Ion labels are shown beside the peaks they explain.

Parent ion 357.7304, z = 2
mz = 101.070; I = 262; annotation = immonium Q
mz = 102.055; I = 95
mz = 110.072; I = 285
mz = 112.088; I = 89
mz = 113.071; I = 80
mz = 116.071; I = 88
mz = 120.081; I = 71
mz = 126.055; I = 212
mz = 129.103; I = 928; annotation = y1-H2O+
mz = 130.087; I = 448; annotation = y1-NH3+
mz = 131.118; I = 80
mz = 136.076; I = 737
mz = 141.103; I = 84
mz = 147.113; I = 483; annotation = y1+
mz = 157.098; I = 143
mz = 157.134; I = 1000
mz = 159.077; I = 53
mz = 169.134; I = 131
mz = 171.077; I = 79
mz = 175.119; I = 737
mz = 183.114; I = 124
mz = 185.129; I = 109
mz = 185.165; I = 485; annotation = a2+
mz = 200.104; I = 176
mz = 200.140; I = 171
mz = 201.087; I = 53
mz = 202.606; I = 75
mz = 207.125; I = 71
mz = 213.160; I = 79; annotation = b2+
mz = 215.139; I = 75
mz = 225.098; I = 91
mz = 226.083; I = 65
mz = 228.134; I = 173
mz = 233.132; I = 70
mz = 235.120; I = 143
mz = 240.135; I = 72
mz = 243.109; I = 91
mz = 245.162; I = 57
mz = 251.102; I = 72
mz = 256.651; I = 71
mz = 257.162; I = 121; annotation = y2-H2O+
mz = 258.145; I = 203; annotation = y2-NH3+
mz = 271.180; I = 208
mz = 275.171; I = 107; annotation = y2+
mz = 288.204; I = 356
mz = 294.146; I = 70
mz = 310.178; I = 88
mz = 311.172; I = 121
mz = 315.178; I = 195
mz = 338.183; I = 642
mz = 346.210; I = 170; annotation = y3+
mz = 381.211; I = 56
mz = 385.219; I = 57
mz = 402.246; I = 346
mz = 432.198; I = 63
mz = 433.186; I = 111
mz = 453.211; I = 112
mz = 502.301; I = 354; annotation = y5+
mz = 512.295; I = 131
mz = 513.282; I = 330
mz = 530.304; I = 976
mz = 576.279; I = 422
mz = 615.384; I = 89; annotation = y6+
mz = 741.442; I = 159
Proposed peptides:
1. VLGVAQK	0.98
Calculated mass: 713.4436 Da
Error: +3.7 ppm
Share of listed intensity explained: 27%
Bond coverage: 5 of 6
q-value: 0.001
Observed mass: 713.446 Da

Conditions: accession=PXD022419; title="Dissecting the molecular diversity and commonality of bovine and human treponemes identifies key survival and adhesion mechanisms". Recorded for this sample: material: cell pellet. Enzyme: trypsin. Note that the instrument was Q Exactive.